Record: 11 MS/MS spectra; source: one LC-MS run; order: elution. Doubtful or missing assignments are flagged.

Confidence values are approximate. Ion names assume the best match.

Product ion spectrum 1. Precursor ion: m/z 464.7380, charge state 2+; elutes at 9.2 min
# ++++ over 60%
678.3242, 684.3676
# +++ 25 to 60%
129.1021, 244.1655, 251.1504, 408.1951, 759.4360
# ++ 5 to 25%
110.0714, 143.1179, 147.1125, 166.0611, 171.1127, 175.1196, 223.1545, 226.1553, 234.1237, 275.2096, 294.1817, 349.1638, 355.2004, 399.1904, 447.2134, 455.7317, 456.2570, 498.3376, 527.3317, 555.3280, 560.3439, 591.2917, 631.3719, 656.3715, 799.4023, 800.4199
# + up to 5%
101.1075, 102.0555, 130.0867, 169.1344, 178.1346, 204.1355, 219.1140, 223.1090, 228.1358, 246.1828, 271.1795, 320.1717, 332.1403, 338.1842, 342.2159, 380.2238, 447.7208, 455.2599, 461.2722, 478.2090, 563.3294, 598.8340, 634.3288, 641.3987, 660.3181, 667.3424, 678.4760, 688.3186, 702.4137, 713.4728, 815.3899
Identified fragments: 175.1196 y1 +R | 349.1638 y2 +C[+71.0371] | 478.2090 y3 +E | 591.2917 y4 +I | 678.3242 y5 +S | 815.3899 y6 +H | 408.1951 y6 2+ | 251.1504 b2 +LH | 338.1842 b3 +S | 332.1403 y2-NH3 | 660.3181 y5-H2O | 399.1904 y6-H2O 2+ | 320.1717 b3-H2O | 223.1545 a2 | 455.7317 precursor-H2O 2+ | 102.0555 immonium E | 110.0714 immonium H
Candidate peptides:
1) LHSIEC[+71.0371]R, 90%
Likely interfering peptide: GIGAAVADKK, charge 2, m/z 465.27; its peaks: 147.1125 y1 | 171.1127 b2 | 228.1358 b3 | 275.2096 y2 | 461.2722 y4 | 560.3439 y5 | 702.4137 y7 | 759.4360 y8

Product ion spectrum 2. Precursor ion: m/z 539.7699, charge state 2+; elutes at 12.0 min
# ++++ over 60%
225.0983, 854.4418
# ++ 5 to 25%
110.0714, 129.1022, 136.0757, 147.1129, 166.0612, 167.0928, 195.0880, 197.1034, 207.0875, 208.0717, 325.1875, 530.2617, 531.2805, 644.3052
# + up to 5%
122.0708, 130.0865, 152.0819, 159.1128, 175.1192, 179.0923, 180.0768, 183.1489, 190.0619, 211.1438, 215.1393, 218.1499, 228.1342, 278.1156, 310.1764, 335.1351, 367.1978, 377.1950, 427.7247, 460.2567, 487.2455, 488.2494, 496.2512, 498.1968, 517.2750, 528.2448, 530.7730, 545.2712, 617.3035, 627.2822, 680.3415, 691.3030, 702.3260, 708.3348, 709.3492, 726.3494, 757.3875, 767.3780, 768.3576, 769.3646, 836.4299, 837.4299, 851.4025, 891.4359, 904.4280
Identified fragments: 147.1129 y1 +K | 310.1764 y2 +Y | 367.1978 y3 +G | 530.2617 y4 +Y | 644.3052 y5 +N | 757.3875 y6 +I | 854.4418 y7 +P | 427.7247 y7 2+ | 496.2512 y8 2+ +H | 225.0983 b2 +SH | 769.3646 b7 | 129.1022 y1-H2O | 130.0865 y1-NH3 | 627.2822 y5-NH3 | 207.0875 b2-H2O | 197.1034 a2 | 183.1489 int PI-CO | 211.1438 int PI | 228.1342 int IN | 278.1156 int NY | 325.1875 int PIN | 335.1351 int NYG | 488.2494 int PINY | 498.1968 int NYGY | 545.2712 int PINYG | 708.3348 int PINYGY | 110.0714 immonium H | 136.0757 immonium Y
Candidate peptides:
1) SHPINYGYK, 99%

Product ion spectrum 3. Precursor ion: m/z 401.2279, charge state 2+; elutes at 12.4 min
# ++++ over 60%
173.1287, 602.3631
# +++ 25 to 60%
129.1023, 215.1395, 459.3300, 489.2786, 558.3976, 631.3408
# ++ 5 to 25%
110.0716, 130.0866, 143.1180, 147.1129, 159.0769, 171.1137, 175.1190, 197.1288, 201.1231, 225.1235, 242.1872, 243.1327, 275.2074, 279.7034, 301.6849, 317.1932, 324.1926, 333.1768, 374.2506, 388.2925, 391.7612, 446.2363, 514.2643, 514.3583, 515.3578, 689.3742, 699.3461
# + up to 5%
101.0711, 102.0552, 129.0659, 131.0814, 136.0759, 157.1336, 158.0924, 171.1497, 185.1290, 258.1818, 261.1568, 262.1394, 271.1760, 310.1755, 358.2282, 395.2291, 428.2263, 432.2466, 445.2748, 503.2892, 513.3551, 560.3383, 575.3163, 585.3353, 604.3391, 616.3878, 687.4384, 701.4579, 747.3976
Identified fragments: 147.1129 y1 +K | 262.1394 y2 +D | 333.1768 y3 +A | 432.2466 y4 +V | 503.2892 y5 +A | 631.3408 y7 +GA | 171.1137 b2 +GI | 129.1023 y1-H2O | 130.0866 y1-NH3 | 143.1180 a2
Candidate peptides:
1) GIGAAVADK, 90%

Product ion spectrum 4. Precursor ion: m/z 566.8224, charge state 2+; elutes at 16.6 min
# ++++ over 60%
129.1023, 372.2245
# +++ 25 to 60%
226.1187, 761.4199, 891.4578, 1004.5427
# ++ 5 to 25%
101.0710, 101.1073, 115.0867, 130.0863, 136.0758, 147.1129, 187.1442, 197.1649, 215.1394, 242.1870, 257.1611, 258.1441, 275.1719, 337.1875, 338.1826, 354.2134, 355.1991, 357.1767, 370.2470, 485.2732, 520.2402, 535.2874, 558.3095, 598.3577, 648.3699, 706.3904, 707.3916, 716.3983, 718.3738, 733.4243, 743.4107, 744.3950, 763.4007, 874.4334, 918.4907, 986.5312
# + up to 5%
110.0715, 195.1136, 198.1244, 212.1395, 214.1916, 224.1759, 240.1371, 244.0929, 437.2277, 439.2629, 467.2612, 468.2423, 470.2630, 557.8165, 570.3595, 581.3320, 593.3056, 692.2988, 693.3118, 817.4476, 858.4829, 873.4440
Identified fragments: 147.1129 y1 +K | 275.1719 y2 +Q | 372.2245 y3 +P | 535.2874 y4 +Y | 648.3699 y5 +L | 763.4007 y6 +D | 891.4578 y7 +Q | 1004.5427 y8 +I | 242.1870 b2 +KI | 370.2470 b3 +Q | 485.2732 b4 +D | 598.3577 b5 +L | 761.4199 b6 +Y | 986.5312 b8 +PQ | 129.1023 y1-H2O | 130.0863 y1-NH3 | 257.1611 y2-H2O | 258.1441 y2-NH3 | 354.2134 y3-H2O | 355.1991 y3-NH3 | 873.4440 y7-H2O | 874.4334 y7-NH3 | 437.2277 y7-H2O 2+ | 224.1759 b2-H2O | 467.2612 b4-H2O | 468.2423 b4-NH3 | 581.3320 b5-NH3 | 743.4107 b6-H2O | 744.3950 b6-NH3 | 101.1073 a1 | 214.1916 a2 | 570.3595 a5 | 733.4243 a6 | 557.8165 precursor-H2O 2+ | 558.3095 precursor-NH3 2+ | 198.1244 int PQ-CO | 226.1187 int PQ | 244.0929 int QD | 357.1767 int IQD | 470.2630 int IQDL | 520.2402 int QDLY | 101.0710 immonium Q | 136.0758 immonium Y
Candidate peptides:
1) KIQDLYPQK, 99%

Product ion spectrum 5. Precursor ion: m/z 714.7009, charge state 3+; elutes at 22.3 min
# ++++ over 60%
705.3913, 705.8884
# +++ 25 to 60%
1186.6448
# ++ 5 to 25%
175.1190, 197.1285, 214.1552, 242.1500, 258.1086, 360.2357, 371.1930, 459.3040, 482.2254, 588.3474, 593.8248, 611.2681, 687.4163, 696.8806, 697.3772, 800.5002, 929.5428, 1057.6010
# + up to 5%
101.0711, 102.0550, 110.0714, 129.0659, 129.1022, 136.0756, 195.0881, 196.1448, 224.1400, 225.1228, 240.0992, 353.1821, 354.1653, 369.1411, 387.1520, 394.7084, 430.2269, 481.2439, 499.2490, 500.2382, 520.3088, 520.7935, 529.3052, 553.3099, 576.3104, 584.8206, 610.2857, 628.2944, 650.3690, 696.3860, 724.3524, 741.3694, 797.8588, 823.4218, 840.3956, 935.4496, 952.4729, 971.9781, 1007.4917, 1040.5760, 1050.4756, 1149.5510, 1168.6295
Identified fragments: 175.1190 y1 +R | 840.3956 y7 | 971.9781 y17 2+ | 1007.4917 y18 2+ +A | 102.0550 immonium E | 136.0756 immonium Y
Candidate peptides:
1) KALDINAVYGEKGYTTNER, 60%
2) another sequence or form, 40%
Likely interfering peptide: QIEQEIVEVGKR, charge 2, m/z 714.40; its peaks: 242.1500 b2 | 360.2357 y3 | 371.1930 b3 | 459.3040 y4 | 499.2490 b4 | 588.3474 y5 | 628.2944 b5 | 687.4163 y6 | 800.5002 y7 | 929.5428 y8 | 1057.6010 y9 | 1186.6448 y10

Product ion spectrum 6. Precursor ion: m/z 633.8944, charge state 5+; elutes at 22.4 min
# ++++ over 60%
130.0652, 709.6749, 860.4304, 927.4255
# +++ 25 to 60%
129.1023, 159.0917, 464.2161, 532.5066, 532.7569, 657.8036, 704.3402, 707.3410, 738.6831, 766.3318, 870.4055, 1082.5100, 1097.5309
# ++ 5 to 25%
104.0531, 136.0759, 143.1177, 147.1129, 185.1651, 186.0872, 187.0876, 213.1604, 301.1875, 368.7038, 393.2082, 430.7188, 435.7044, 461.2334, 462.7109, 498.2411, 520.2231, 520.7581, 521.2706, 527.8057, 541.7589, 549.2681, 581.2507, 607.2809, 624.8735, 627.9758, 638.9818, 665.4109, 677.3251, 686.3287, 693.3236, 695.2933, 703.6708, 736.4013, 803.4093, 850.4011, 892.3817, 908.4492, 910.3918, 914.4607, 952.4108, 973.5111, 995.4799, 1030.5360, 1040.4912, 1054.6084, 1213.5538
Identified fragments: 147.1129 y1 +K | 461.2334 y4 +ANE | 736.4013 y6 +FK | 368.7038 y6 2+ | 908.4492 y8 +GD | 995.4799 y9 +S | 498.2411 y9 2+ | 1082.5100 y10 +S | 541.7589 y10 2+ | 1213.5538 y11 +M | 607.2809 y11 2+ | 657.8036 y12 2+ +T | 693.3236 y13 2+ +A | 850.4011 y16 2+ +SQV | 638.9818 y18 3+ +SK | 677.3251 y19 3+ +D | 709.6749 y20 3+ +P | 738.6831 y21 3+ +S | 186.0872 b2 +AN | 695.2933 b7 | 766.3318 b8 +A | 952.4108 b9 +W | 520.2231 b10 2+ +S | 129.1023 y1-H2O | 187.0876 y3-NH3 2+ | 532.7569 y10-H2O 2+ | 581.2507 int PHSMGA | 104.0531 immonium M | 159.0917 immonium W
Candidate peptides:
1) ANPHSMGAWSPDSKSQVATMSSGDFKANEK, 99%
Likely interfering peptide: MRVDTTVGIGYGEDMKK, charge 3, m/z 633.98; its peaks: 704.3402 b6 | 707.3410 y6 | 803.4093 b7 | 860.4304 b8 | 870.4055 y7 | 927.4255 y8 | 973.5111 b9 | 1030.5360 b10 | 1097.5309 y10

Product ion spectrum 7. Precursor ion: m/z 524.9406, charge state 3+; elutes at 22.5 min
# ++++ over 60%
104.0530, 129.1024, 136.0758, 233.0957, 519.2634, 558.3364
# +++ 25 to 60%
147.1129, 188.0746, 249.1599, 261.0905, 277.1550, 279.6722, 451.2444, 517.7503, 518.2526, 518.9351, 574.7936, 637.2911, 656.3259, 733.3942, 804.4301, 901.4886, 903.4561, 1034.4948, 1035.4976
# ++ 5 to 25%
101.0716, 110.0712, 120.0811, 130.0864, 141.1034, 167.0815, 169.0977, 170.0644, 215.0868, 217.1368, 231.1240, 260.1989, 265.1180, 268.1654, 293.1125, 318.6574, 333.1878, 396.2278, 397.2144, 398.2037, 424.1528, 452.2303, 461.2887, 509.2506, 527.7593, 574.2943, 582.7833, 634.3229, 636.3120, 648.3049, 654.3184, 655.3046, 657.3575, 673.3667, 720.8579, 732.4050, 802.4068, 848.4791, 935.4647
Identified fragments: 147.1129 y1 +K | 260.1989 y2 +L | 634.3229 y5 +DQM | 733.3942 y6 +V | 804.4301 y7 +A | 901.4886 y8 +P | 451.2444 y8 2+ | 657.3575 y11 2+ +FKH | 527.7593 b9 2+ | 129.1024 y1-H2O | 130.0864 y1-NH3 | 654.3184 b5-H2O | 655.3046 b5-NH3 | 582.7833 b10-H2O 2+ | 648.3049 b11-H2O 2+ | 101.0716 a1 | 518.9351 precursor-H2O 3+ | 519.2634 precursor-NH3 3+ | 268.1654 int PAV | 104.0530 immonium M | 110.0712 immonium H | 120.0811 immonium F
Candidate peptides:
1) QMFKHPAVDQMLK, 99%
Likely interfering peptide: MEYLMTEDPKASR, charge 3, m/z 524.25; its peaks: 261.0905 b2 | 333.1878 y3 | 424.1528 b3 | 558.3364 y5 | 673.3667 y6 | 802.4068 y7 | 903.4561 y8 | 1034.4948 y9

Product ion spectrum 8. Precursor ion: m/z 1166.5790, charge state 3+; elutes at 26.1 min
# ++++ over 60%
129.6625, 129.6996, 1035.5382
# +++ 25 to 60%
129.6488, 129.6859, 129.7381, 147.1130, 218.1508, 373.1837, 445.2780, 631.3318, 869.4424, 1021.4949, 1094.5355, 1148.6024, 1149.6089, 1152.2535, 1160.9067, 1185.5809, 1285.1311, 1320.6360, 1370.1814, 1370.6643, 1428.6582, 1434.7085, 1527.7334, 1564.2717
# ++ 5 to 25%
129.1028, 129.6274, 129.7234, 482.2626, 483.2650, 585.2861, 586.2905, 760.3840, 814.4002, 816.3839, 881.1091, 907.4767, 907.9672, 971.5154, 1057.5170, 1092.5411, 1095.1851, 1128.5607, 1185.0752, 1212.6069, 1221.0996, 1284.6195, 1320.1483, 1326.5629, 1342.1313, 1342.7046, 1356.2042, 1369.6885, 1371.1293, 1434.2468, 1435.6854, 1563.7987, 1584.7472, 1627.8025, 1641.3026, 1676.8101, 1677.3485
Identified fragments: 147.1130 y1 +K | 218.1508 y2 +A | 445.2780 y4 +NI | 631.3318 y6 +GE | 760.3840 y7 +E | 1035.5382 y20 2+ | 1434.7085 y28 2+ | 373.1837 b3 +TRD | 816.3839 b8 | 1185.5809 b12 | 1428.6582 b14 +QD | 1021.4949 b19 2+ | 1092.5411 b21 2+ +AA | 1185.0752 b23 2+ +AN | 1284.6195 b25 2+ +AQ | 1320.1483 b26 2+ +A | 1369.6885 b27 2+ +V | 129.1028 y1-H2O | 1160.9067 precursor-NH3 3+ | 1370.1814 b27 2+ 13C
Candidate peptides:
1) TRDGSIGEANALQDERTQVAAANAQAVEGENIAK, 90%

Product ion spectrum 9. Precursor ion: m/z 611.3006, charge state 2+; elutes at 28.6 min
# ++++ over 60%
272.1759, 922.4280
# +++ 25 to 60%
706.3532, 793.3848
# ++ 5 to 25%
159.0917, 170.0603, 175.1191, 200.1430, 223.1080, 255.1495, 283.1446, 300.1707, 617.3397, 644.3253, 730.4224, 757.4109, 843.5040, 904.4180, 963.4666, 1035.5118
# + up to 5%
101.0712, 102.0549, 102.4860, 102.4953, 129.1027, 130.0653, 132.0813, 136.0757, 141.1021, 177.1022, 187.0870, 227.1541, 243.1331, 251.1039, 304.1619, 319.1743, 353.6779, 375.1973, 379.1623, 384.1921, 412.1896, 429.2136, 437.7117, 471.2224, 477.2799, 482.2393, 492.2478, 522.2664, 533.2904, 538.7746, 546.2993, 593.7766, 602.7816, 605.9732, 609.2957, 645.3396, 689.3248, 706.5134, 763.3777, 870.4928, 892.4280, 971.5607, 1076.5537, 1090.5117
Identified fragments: 175.1191 y1 +R | 304.1619 y2 +E | 375.1973 y3 +A | 522.2664 y4 +F | 609.2957 y5 +S | 706.3532 y6 +P | 353.6779 y6 2+ | 793.3848 y7 +S | 922.4280 y8 +E | 1035.5118 y9 +I | 300.1707 b2 +WI | 429.2136 b3 +E | 689.3248 y6-NH3 | 904.4180 y8-H2O | 272.1759 a2 | 602.7816 precursor-NH3 2+ | 243.1331 int IE | 102.0549 immonium E | 159.0917 immonium W
Candidate peptides:
1) WIESPSFAER, 99%
Likely interfering peptide: KGELSEILAETEKEEK, charge 3, m/z 611.66; its peaks: 533.2904 y4 | 644.3253 b6 | 757.4109 b7 | 870.4928 b8 | 892.4280 y7 | 963.4666 y8 | 1076.5537 y9

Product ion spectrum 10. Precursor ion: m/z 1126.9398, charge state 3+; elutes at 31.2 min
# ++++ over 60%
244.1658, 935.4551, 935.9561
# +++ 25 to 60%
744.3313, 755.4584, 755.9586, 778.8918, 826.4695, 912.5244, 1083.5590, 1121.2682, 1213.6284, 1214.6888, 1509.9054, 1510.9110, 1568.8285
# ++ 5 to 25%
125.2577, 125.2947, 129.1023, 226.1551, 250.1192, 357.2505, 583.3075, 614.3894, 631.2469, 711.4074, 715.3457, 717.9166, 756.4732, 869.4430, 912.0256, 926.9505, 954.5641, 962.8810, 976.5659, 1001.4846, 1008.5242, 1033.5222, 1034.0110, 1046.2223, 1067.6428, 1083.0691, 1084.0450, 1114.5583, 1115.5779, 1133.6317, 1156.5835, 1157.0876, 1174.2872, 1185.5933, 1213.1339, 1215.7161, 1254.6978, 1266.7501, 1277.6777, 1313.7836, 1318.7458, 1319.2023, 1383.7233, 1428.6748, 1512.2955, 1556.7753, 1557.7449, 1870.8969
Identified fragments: 244.1658 y2 +PK | 357.2505 y3 +L | 614.3894 y6 +SAV | 826.4695 y8 +PD | 954.5641 y9 +K | 1067.6428 y10 +I | 1313.7836 y12 +VF | 1509.9054 y14 +PV | 755.4584 y14 2+ | 912.0256 y17 2+ +PTD | 631.2469 b5 | 744.3313 b6 +I | 1001.4846 b8 +KE | 1114.5583 b9 +L | 1185.5933 b10 +A | 1428.6748 b12 +NE | 1556.7753 b13 +K | 778.8918 b13 2+ | 935.4551 b16 2+ +PTD | 1033.5222 b18 2+ +PV | 1156.5835 b20 2+ +VF | 1213.1339 b21 2+ +I | 129.1023 y1-H2O | 226.1551 y2-H2O | 711.4074 y7-H2O | 926.9505 b16-NH3 2+ | 250.1192 a2 | 1121.2682 precursor-NH3 3+ | 583.3075 int PDSAVL | 755.9586 y14 2+ 13C | 912.5244 y17 2+ 13C | 935.9561 b16 2+ 13C | 1157.0876 b20 2+ 13C | 1213.6284 b21 2+ 13C | 1510.9110 y14 13C
Candidate peptides:
1) NYTDHIKELANEKPTDPVVFIKPDSAVLPK, 99%

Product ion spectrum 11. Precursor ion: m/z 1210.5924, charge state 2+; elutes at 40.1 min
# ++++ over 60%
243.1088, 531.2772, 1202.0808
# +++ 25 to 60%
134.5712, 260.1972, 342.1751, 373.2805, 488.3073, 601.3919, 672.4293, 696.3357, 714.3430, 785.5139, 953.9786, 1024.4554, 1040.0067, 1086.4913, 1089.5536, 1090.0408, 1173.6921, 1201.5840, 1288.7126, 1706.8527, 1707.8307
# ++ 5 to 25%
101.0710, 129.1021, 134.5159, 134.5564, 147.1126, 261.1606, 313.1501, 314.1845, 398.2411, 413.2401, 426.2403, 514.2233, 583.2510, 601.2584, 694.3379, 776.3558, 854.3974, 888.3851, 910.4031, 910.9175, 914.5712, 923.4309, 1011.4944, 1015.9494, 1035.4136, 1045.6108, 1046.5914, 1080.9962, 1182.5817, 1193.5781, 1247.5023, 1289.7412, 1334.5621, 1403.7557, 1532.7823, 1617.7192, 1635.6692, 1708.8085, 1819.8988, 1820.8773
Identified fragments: 147.1126 y1 +K | 260.1972 y2 +L | 373.2805 y3 +I | 488.3073 y4 +D | 601.3919 y5 +L | 672.4293 y6 +A | 785.5139 y7 +L | 914.5712 y8 +E | 1045.6108 y9 +M | 1173.6921 y10 +K | 1288.7126 y11 +D | 1403.7557 y12 +D | 1532.7823 y13 +E | 1706.8527 y14 +C[+71.0371] | 1819.8988 y15 +I | 953.9786 y16 2+ +S | 1011.4944 y17 2+ +D | 1040.0067 y18 2+ +G | 1089.5536 y19 2+ +V | 243.1088 b3 +GGQ | 342.1751 b4 +V | 514.2233 b6 +GD | 601.2584 b7 +S | 714.3430 b8 +I | 888.3851 b9 +C[+71.0371] | 1247.5023 b12 +EDD | 1635.6692 b15 +KME | 910.4031 b17 2+ +LA | 1024.4554 b19 2+ +LD | 1080.9962 b20 2+ +I | 129.1021 y1-H2O | 583.2510 b7-H2O | 696.3357 b8-H2O | 1015.9494 b19-NH3 2+ | 314.1845 a4 | 1201.5840 precursor-H2O 2+ | 1202.0808 precursor-NH3 2+ | 413.2401 int LALD | 101.0710 immonium Q
Candidate peptides:
1) GGQVGDSIC[+71.0371]EDDKMELALDILK, 90%

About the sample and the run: Organisms in this study: Cellulophaga lytica and Pseudosulfitobacter pseudonitzschiae. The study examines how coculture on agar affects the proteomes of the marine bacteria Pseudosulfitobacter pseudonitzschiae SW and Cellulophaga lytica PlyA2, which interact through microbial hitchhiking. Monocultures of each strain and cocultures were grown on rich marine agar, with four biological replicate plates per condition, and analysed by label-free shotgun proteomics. Sample conditions: material: cells from agar colonies; medium: RMAR agar (1.2% agar). Digested with trypsin. Instrument used: Orbitrap Exploris 480. Fragmentation used: HCD.